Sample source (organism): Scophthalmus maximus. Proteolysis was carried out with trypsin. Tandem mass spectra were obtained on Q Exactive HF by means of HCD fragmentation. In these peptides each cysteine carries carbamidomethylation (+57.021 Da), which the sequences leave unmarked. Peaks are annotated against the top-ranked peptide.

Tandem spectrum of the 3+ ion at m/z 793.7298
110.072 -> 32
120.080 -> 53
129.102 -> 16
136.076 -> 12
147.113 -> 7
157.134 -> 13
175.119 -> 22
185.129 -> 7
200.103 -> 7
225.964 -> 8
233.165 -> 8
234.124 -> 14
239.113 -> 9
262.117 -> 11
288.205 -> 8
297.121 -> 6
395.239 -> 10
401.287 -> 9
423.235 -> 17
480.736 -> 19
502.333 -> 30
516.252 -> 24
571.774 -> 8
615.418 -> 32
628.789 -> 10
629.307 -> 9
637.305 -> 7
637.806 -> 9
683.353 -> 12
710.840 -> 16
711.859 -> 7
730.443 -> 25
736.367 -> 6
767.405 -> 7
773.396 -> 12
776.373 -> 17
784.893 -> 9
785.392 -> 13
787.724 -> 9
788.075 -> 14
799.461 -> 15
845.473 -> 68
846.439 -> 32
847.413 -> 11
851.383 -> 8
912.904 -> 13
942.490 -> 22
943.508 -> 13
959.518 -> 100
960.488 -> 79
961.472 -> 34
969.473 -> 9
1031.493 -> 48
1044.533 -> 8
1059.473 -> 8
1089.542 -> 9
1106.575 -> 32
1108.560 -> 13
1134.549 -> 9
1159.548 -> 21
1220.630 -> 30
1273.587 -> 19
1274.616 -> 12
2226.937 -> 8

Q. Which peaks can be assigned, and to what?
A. {"y1 +R": 175.119, "y2 +L": 288.205, "y3 +L": 401.287, "y4 +T": 502.333, "y5 +I": 615.418, "y6 +D": 730.443, "y7 +N(+0.98)": 845.473, "y8 +N": 959.518, "y9 +F": 1106.575, "y10 +N": 1220.630, "b2 +AI": 185.129, "b4 +TH": 423.235, "b6 +PY": 683.353, "b8^2+ +YN": 480.736, "b9 +A": 1031.493, "b9^2+": 516.252, "b10 +Q": 1159.548, "b11 +N": 1273.587, "b11^2+": 637.305, "b12^2+ +F": 710.840, "y8-NH3": 942.490, "b10-NH3^2+": 571.774, "b11-NH3^2+": 628.789, "a2": 157.134, "a4": 395.239, "p-H2O^3+": 787.724, "int AQ": 200.103, "int NF-CO": 234.124, "int TH": 239.113, "int NF": 262.117, "immonium H": 110.072, "immonium F": 120.080, "immonium Y": 136.076, "b11^2+ M+1": 637.806}

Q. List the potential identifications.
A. AITHPYYNAQNFNN(+0.98)DITLLR
Estimated confidence: firm, 99%

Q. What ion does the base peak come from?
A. At m/z 959.518 the ion is y8, which denotes the last 8 residues (NNDITLLR), charge 1+.

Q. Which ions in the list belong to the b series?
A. b2, b4, b6, b8, b9, b10, b11 and b12.

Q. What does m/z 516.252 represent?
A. Ion b9^2+ is the peak at m/z 516.252: the first 9 residues (AITHPYYNA), charge 2+.

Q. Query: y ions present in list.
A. y1, y2, y3, y4, y5, y6, y7, y8, y9 and y10.